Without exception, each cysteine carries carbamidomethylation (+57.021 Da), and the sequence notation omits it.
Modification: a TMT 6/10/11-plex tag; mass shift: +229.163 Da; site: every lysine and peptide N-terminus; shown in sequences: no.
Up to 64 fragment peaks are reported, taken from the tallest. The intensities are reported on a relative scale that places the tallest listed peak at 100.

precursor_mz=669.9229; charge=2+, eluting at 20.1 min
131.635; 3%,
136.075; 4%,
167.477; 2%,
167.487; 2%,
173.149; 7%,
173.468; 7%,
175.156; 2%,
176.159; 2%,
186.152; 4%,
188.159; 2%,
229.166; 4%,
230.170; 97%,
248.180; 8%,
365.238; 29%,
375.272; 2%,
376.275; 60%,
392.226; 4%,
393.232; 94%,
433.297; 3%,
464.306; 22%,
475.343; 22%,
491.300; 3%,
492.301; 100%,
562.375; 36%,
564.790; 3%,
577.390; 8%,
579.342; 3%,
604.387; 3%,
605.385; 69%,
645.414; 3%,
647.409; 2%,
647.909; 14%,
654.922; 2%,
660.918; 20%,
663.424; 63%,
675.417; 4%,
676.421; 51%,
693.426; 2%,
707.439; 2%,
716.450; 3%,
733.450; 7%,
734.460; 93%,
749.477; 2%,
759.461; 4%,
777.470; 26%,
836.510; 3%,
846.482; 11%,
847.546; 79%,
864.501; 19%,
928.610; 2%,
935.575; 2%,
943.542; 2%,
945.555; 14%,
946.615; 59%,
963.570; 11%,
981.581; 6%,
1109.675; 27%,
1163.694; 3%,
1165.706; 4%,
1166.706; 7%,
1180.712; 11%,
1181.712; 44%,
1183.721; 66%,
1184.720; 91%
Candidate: YVIATSVK
Assignment confidence: very high, 99%
Modified residues: only the fixed ones | Chemical formula: C57[13C]8H109N11[15N]2O16 | Precursor mass error: -0.9 ppm | Matched intensity: 73% | Backbone bonds with an ion: 7 of 7 | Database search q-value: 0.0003 | Protein match: 60S ribosomal protein L6 (CTHT_0009640, G0S0D6) | Measured neutral mass: 1337.831 Da | Order not shown by the fragments: none
Annotation: 376.275 [y1], 475.343 [y2], 562.375 [y3], 663.424 [y4], 734.460 [y5], 847.546 [y6], 946.615 [y7], 393.232 [b1], 492.301 [b2], 605.385 [b3], 676.421 [b4], 777.470 [b5], 864.501 [b6], 963.570 [b7], 645.414 [y4-H2O], 716.450 [y5-H2O], 928.610 [y7-H2O], 759.461 [b5-H2O], 945.555 [b7-H2O], 365.238 [a1], 464.306 [a2], 577.390 [a3], 749.477 [a5], 836.510 [a6], 935.575 [a7], 660.918 [parent-H2O++], 136.075 [imm Y], 230.170 [tag ion]

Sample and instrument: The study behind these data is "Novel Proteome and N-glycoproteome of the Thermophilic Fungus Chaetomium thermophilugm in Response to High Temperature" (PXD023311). This one is from Thermochaetoides thermophila. Mycelium ground in liquid nitrogen, phenol extraction, trypsin digestion, TMT-10plex labelling, high-pH reversed-phase fractionation; HILIC glycopeptide enrichment with PNGase F deglycosylation; nanoLC-MS/MS data-dependent acquisition on Orbitrap. The sample: strain: CGMCC 3.17990; material: mycelium; medium: CCM medium; time: 3 days growth; temperature: 30, 50 and 55 °C mixed in one TMT set; fraction: 7. The digestion used trypsin. Data were collected with HCD fragmentation on Q Exactive Plus.